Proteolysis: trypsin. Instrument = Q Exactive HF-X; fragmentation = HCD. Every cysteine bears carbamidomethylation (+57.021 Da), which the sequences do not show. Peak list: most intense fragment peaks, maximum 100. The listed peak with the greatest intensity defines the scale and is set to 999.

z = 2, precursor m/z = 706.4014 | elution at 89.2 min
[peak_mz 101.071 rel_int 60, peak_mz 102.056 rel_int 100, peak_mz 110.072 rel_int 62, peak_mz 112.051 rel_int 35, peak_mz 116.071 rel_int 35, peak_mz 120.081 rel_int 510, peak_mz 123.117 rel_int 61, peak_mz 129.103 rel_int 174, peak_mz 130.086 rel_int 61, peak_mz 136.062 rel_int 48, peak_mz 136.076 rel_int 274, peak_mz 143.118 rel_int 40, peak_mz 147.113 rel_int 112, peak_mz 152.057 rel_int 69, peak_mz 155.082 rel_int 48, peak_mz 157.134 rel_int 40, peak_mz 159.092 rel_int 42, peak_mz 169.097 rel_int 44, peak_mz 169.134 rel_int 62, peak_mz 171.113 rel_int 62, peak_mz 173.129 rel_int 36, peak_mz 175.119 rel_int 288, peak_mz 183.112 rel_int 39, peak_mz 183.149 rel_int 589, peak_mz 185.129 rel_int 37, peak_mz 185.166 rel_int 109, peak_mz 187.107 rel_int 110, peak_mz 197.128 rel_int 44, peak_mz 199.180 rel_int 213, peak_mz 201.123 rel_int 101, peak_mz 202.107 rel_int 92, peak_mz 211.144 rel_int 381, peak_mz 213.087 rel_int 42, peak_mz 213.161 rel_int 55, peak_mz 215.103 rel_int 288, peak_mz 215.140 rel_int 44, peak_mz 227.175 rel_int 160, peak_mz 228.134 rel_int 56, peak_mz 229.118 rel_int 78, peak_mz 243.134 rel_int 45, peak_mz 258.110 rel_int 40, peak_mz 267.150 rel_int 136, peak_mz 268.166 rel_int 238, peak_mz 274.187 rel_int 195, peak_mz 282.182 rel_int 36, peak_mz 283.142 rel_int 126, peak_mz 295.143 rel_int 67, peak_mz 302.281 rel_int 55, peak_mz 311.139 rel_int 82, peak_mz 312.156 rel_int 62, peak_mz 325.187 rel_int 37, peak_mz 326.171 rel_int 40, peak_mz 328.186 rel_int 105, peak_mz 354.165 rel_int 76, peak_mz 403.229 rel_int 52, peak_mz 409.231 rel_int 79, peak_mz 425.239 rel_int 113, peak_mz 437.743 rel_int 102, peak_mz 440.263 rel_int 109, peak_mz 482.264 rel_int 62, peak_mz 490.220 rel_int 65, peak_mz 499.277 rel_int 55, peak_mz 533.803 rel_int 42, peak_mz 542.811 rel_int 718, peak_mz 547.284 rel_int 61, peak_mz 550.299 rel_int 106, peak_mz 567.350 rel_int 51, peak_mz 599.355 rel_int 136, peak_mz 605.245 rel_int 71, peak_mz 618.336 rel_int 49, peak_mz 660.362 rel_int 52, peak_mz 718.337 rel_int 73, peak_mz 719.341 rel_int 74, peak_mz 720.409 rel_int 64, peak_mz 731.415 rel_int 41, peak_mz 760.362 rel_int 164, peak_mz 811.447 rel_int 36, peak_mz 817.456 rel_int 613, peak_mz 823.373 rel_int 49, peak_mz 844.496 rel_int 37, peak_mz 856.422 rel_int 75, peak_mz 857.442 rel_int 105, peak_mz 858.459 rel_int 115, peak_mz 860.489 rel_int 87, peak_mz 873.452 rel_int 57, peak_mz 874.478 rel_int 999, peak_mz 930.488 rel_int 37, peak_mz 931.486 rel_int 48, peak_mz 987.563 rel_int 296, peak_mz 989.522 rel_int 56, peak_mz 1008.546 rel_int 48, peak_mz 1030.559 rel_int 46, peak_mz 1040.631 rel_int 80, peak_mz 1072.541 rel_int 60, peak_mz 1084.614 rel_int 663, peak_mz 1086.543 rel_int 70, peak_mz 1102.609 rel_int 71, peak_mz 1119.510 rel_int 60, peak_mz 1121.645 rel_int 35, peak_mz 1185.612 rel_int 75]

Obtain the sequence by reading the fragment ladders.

The 2+ precursor ion, m/z 706.4014, has neutral mass 1410.788 Da.

y series, reading in from the C-terminus, initial value water plus a proton (19.018):
y1 175.119: +156.101 = R
y2 274.187: +99.068 = V
y3 403.229: +129.042 = E
y4 550.299: +147.070 = F
y6 720.409: +170.110 = a gap that may be A + V, or G + L/I (this step gives no order)
y7 817.456: +97.047 = P
y8 874.478: +57.022 = G
y9 987.563: +113.085 = L/I
y10 1084.614: +97.051 = P
The gap from the last y ion to the whole peptide (MH+) is 327.18, which corresponds to a gap (residues unknown)

Start at 1.007 (a proton) and follow the b series from the N-terminus:
b2 215.103: +214.096 = a gap that may be D + V (this step gives no order)
b3 328.186: +113.083 = L/I
b4 425.239: +97.053 = P

Result: (214.096 Da)LPLGP(170.110 Da)FEVR, incomplete where a mass is shown. Any L could be I.

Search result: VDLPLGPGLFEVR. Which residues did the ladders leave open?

- VD: calculated 214.095, observed 214.096
- GL: calculated 170.106, observed 170.110
The peptide's calculated mass is 1410.787 Da.

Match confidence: 99%
Fragment assignments:
- 874.478: y8
- 542.811: y10++
- 1084.614: y10
- 817.456: y7
- 183.149: LP-CO internal
- 120.081: Imm-F
- 211.144: LP internal
- 987.563: y9
- 215.103: b2
- 175.119: y1
- 268.166: PLG internal
- 274.187: y2
- 599.355: y11++
- 425.239: b4
- 187.107: a2
- 550.299: y4
- 328.186: b3
- 437.743: y8++
- 201.123: DL-CO internal
- 102.056: Imm-E
- 409.231: y7++
- 229.118: DL internal
- 720.409: y6
- 171.113: LG internal
- 403.229: y3
- 155.082: GP internal
- 533.803: y10-H2O++
- 731.415: b8-H2O
- 143.118: LG-CO internal
- 326.171: DLP internal
- 325.187: LGPG internal
- 844.496: b9-H2O